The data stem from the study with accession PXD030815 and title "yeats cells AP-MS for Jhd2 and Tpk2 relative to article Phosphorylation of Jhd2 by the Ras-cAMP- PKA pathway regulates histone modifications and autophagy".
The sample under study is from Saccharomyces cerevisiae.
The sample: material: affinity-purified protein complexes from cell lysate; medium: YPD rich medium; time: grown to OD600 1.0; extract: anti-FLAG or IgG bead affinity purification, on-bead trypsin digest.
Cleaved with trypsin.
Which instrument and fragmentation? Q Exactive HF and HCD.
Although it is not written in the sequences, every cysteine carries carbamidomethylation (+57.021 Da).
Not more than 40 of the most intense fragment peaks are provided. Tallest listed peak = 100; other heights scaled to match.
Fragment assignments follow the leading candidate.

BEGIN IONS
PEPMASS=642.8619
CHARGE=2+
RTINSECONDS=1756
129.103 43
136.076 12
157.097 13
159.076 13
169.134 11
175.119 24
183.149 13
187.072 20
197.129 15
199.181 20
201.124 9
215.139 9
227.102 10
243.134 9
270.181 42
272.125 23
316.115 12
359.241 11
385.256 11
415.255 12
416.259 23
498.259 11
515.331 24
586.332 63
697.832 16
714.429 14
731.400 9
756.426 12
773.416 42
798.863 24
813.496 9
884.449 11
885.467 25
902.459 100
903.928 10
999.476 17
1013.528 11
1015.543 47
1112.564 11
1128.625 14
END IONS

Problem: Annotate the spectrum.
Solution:
m/z 175.119: y1 +R
m/z 359.241: y3 +AL
m/z 515.331: y5 +GV
m/z 773.416: y7 +EE
m/z 902.459: y8 +E
m/z 1015.543: y9 +I
m/z 1128.625: y10 +L
m/z 157.097: b2 +GV
m/z 270.181: b3 +L
m/z 884.449: y8-18
m/z 129.103: a2
m/z 159.076: internal-EG-28
m/z 187.072: internal-EG
m/z 215.139: internal-IE-28
m/z 243.134: internal-IE
m/z 316.115: internal-EEG

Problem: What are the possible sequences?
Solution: GVLIEEEGVALR
ID confidence: confident

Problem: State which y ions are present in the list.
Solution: y1, y3, y5, y7, y8, y9 and y10.

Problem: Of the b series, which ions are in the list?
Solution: b2 and b3.

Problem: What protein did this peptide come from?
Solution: Peroxiredoxin TSA1 (TSA1, P34760), residues 113 to 124.

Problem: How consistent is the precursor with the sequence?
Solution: Since the calculated m/z is 642.8615, the error works out to +0.6 ppm.